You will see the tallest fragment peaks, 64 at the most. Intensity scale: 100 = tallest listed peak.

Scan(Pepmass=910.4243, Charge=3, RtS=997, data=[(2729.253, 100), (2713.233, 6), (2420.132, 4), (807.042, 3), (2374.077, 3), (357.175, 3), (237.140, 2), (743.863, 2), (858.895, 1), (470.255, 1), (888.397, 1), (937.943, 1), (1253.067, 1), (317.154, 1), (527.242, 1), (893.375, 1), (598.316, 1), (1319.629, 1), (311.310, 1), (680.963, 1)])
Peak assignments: b3 = 357.175 | b4 = 470.255 | b5 = 598.316 | parent = 2729.253
Suggested sequence: VQELQEEVNEQLEHENGSEFDVK
How sure: low
Could also be: none
Neutral mass: 2728.251 Da

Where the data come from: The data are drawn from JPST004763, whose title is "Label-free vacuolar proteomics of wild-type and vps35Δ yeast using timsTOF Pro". Sample source (organism): Saccharomyces cerevisiae. Sample conditions: strain: BY4741; material: isolated vacuoles; genotype: vps35 deletion; time: stationary phase. Protease used: trypsin. Acquisition was done on timsTOF Pro.